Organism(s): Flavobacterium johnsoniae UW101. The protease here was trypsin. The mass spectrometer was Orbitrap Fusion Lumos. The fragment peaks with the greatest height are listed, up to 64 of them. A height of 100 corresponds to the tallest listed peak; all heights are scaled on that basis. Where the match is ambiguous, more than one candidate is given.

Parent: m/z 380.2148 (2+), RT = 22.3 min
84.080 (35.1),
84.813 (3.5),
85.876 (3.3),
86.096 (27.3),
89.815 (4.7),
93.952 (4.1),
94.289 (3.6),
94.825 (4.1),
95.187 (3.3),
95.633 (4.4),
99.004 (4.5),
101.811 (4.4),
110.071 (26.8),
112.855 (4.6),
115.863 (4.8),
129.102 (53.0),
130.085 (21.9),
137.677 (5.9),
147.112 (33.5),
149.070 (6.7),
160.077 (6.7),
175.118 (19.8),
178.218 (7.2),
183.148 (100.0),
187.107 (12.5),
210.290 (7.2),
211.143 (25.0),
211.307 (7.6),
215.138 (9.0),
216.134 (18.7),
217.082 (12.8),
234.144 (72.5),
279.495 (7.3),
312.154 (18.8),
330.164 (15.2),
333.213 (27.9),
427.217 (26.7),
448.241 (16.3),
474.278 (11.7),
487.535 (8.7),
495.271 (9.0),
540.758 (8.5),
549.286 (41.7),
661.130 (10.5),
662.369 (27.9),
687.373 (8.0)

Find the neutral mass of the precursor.
Neutral mass = 2 × (m/z − 1.00728) = 758.415 Da.

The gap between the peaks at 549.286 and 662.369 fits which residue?
With a residue mass of 113.084, leucine or isoleucine (L/I) matches the gap of 113.083.

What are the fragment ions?
147.112 -> y1 +K | 234.144 -> y2 +S | 333.213 -> y3 +V | 448.241 -> y4 +D | 549.286 -> y5 +T | 662.369 -> y6 +L | 211.143 -> b2 +PL | 427.217 -> b4 +TD | 129.102 -> y1-H2O | 130.085 -> y1-NH3 | 216.134 -> y2-H2O | 183.148 -> a2 | 187.107 -> internal VS | 215.138 -> internal LT | 217.082 -> internal TD | 312.154 -> internal LTD-H2O | 330.164 -> internal LTD | 84.080 -> Imm-K-NH3 | 86.096 -> Imm-L/I

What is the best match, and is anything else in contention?
PLTDVSK
Confidence: secure, 99%

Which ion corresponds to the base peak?
The ion a2 gives the peak at m/z 183.148; it corresponds to the first 2 residues (PL), charge 1+, minus CO.

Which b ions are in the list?
b2 and b4.